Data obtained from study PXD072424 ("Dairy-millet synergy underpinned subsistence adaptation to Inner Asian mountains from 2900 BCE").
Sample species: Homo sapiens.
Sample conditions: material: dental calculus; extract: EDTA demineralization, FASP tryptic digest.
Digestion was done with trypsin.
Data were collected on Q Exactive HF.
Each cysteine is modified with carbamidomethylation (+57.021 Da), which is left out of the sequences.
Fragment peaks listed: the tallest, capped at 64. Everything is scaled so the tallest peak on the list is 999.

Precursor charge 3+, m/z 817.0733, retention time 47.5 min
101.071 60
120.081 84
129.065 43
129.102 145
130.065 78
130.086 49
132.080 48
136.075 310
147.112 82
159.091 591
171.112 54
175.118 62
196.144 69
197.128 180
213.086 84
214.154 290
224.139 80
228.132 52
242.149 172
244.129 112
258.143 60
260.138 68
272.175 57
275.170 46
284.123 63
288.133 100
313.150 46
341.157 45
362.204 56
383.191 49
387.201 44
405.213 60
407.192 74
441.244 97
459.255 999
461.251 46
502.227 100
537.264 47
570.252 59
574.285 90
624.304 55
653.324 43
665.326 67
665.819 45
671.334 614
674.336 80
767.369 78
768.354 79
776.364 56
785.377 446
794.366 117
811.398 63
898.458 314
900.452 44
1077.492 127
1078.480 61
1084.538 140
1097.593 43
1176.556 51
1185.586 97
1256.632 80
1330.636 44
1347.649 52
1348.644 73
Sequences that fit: {"QLYN(deam)KYPDAVATWLNPDPSQK": "probable"}
Modified residues: deamidation on N4
Molecular formula: C112H165N27O35
Calculated mass: 2448.1961 Da
Cleavages seen: 14 of 20
Protein's organism: Homo sapiens
Measured neutral mass: 2448.198 Da
Residues whose order the peaks leave open: Q1-L2, N4-Y6, P7-V10
Fragment ions:
101.071 60 a1
120.081 84 ?
129.065 43 ?
129.102 145 y1-H2O
130.065 78 ?
130.086 49 y1-NH3
132.080 48 ?
136.075 310 imm Y
147.112 82 y1
159.091 591 imm W
171.112 54 int AV
175.118 62 ?
196.144 69 ?
197.128 180 ?
213.086 84 int PD
214.154 290 a2
224.139 80 b2-H2O
228.132 52 int LN
242.149 172 b2
244.129 112 int N(deam)K
258.143 60 y2-NH3
260.138 68 int TW-CO
272.175 57 ?
275.170 46 y2
284.123 63 int PDA
288.133 100 int TW
313.150 46 int PSQ
341.157 45 ?
362.204 56 y3
383.191 49 int PDAV
387.201 44 b3-H2O
405.213 60 b3
407.192 74 int YN(deam)K
441.244 97 y4-H2O
459.255 999 y4
461.251 46 ?
502.227 100 b4-H2O
537.264 47 ?
570.252 59 int YN(deam)KY
574.285 90 y5
624.304 55 b11-NH3^2
653.324 43 y6-H2O
665.326 67 ?
665.819 45 ?
671.334 614 y6
674.336 80 b12-H2O^2
767.369 78 y7-H2O
768.354 79 y7-NH3
776.364 56 b13^2
785.377 446 y7
794.366 117 b6-NH3
811.398 63 b6
898.458 314 y8
900.452 44 ?
1077.492 127 b9-NH3
1078.480 61 ?
1084.538 140 y9
1097.593 43 ?
1176.556 51 b10-NH3
1185.586 97 y10
1256.632 80 y11
1330.636 44 ?
1347.649 52 b12-H2O
1348.644 73 b12-NH3